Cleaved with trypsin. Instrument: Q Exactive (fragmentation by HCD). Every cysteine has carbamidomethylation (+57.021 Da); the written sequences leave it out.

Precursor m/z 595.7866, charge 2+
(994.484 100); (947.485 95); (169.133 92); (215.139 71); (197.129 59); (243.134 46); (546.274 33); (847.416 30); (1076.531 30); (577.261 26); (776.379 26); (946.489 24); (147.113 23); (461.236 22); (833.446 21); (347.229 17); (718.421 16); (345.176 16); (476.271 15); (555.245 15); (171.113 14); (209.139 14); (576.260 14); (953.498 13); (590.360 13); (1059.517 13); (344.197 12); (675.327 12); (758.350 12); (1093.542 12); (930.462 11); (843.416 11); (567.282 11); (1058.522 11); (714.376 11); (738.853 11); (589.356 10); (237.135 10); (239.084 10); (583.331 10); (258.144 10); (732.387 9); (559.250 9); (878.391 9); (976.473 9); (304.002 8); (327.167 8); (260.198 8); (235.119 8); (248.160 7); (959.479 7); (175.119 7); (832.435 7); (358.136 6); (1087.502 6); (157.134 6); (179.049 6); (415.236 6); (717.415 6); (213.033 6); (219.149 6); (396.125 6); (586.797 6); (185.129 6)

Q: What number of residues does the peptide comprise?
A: Residues: 11.

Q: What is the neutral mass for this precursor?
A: The neutral mass is 1189.559 Da, from (m/z − 1.00728) × 2.

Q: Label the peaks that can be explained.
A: y_1 147.113, y_2 248.160, b_3 358.136, y_7-H2O 714.376, y_7 732.387, y_8 833.446, y_9-NH3 930.462, y_9 947.485, y_10-H2O 1058.522, y_10-H2O iso1 1059.517, y_10 1076.531

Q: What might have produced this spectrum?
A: NENTGDIQATK
Match probability: 99%

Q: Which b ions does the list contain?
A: b3.